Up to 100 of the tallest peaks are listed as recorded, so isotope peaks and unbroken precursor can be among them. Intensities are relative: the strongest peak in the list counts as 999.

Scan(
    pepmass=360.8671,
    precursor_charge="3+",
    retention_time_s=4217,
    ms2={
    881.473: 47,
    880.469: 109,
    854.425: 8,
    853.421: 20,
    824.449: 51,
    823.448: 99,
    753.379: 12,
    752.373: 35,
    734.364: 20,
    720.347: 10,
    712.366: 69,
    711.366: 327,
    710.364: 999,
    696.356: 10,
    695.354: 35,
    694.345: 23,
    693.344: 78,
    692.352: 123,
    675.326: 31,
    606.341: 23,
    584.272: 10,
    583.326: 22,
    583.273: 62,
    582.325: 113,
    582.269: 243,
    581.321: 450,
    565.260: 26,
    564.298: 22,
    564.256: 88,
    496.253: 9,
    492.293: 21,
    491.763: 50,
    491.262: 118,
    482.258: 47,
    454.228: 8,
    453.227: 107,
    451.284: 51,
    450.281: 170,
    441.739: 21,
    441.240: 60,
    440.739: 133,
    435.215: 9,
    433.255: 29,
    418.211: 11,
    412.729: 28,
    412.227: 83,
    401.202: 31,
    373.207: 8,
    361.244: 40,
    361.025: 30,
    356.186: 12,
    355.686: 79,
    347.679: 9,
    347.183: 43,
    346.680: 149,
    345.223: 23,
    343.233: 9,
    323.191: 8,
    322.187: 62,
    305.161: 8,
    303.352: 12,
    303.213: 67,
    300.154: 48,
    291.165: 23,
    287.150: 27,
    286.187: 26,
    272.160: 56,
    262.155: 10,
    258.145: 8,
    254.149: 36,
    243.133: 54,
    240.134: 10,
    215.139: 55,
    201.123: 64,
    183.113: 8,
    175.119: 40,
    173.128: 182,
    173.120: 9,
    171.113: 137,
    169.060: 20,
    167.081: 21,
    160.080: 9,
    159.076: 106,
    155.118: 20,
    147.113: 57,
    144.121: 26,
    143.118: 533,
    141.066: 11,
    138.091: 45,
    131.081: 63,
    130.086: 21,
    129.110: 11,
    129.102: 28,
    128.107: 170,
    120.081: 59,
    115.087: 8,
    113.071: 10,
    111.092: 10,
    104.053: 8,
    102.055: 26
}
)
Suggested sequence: VTGIEMFRK
Match confidence: 99%
Error: -0.3 ppm
Share of listed intensity explained: 81%
Bond coverage: 8 of 8
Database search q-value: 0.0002
Measured neutral mass: 1079.579 Da
Matched peaks:
y1: 147.113
y2: 303.213
y3: 450.281
y4: 581.321
y4^2: 291.165
y5: 710.364
y5^2: 355.686
y6: 823.448
y6^2: 412.227
y7: 880.469
y7^2: 440.739
y8^2: 491.262
b2: 201.123
b3: 258.145
y1-18: 129.102
y1-17: 130.086
y2-17: 286.187
y3-17: 433.255
y4-17: 564.298
y5-18: 692.352
y5-17: 693.344
y5-18^2: 346.680
b2-18: 183.113
b3-18: 240.134
b5-18: 482.258
a2: 173.128
int(TG-28): 131.081
int(TG-18): 141.066
int(GI-28): 143.118
int(TG): 159.076
int(GI): 171.113
int(IE-28): 215.139
int(IE): 243.133
int(TGI-18): 254.149
int(TGI): 272.160
int(GIE): 300.154
int(TGIE): 401.202
int(MFR): 435.215
int(EMFR): 564.256
immonium E: 102.055
immonium M: 104.053
immonium F: 120.081
int(GI-28) M+1: 144.121
int(TG) M+1: 160.080
y5-18^2 M+1: 347.183
y5^2 M+1: 356.186
y6^2 M+1: 412.729
y7^2 M+1: 441.240
y7^2 M+2: 441.739
y3 M+1: 451.284
y8^2 M+1: 491.763
int(EMFR) M+1: 565.260
y4 M+1: 582.325
y4 M+2: 583.326
y5-17 M+1: 694.345
y5 M+1: 711.366
y5 M+2: 712.366
y6 M+1: 824.449
y7 M+1: 881.473

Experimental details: Taxon: Nautilia sp. PV-1. The study examines how hydrostatic pressure affects protein expression in a piezophilic, thermophilic, chemolithoautotrophic deep-sea vent bacterium. Cells were grown in a high-pressure continuous culture at high pressure (20 MPa) and low pressure, and in low-pressure batch culture, and compared by label-free spectral-counting proteomics with two biological and two technical replicates. Sample conditions: strain: PV-1; material: cells; genome: NZ_CP026530. Digested with trypsin. The mass spectrometer used for acquisition was Q Exactive HF.